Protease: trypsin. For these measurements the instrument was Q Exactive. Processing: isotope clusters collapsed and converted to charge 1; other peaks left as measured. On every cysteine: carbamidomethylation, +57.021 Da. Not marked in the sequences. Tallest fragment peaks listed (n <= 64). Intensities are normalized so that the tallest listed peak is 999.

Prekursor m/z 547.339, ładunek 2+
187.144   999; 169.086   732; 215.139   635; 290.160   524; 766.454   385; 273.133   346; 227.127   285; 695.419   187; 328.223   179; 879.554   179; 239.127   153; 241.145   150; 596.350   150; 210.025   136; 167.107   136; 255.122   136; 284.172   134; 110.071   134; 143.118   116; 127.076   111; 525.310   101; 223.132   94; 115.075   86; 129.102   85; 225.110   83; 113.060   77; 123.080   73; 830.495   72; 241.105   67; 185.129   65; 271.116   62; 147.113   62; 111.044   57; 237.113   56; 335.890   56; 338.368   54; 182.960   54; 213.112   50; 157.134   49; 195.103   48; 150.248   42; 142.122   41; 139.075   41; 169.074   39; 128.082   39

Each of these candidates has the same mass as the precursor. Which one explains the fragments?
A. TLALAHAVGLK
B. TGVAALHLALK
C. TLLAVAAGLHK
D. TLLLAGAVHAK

Candidate C: TLLAVAAGLHK. How many b and y ions does each candidate match? 4 for A, 1 for B, 9 for C and 6 for D.

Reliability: very high
Fragment annotation:
a2: 187.144
b2: 215.139
y8: 766.454
y7: 695.419
b3: 328.223
y9: 879.554
y6: 596.350
y2: 284.172
imm(H): 110.071
y5: 525.310
y1-H2O: 129.102
int LA: 185.129
y1: 147.113
int LA-CO: 157.134